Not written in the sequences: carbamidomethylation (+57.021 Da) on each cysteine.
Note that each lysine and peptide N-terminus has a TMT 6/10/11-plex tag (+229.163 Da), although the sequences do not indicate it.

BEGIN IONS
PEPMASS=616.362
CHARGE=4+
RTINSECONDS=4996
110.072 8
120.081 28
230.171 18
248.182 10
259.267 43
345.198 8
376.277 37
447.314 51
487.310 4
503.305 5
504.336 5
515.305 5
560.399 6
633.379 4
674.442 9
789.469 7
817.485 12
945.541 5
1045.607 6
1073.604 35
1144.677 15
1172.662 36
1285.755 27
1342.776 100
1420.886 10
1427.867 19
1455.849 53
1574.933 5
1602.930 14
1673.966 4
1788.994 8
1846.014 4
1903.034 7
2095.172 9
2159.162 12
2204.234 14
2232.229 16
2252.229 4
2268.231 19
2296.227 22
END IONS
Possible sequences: {"N(+0.98)KDQQVLGLFADGGLAK": "99%"}
Mods: deamidation on N1
Formula: C102[13C]12H187N24[15N]3O32
Explained intensity: 73%
Precursor neutral mass: 2461.419 Da
Stretches of unproven order: K2-D3
Ions assigned: {"Imm-F": 120.081, "whole tag": 230.171, "b1+": 345.198, "y1+": 376.277, "y2+": 447.314, "y3+": 560.399, "y5+": 674.442, "y6+": 789.469, "b3+": 817.485, "b4+": 945.541, "a5+": 1045.607, "b5+": 1073.604, "a6+": 1144.677, "b6+": 1172.662, "b7+": 1285.755, "b8+": 1342.776, "a9+": 1427.867, "b9+": 1455.849, "a10+": 1574.933, "b10+": 1602.930, "b11+": 1673.966, "b12+": 1788.994, "b13+": 1846.014, "b14+": 1903.034}

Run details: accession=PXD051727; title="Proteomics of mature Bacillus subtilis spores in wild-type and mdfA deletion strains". The sample is from Bacillus subtilis PY79. Sample conditions: strain: PY79; material: mature spores; extract: high pH reversed-phase peptide fraction; fraction: 5. The protein sample was treated with trypsin for digestion. Spectra from Orbitrap Fusion.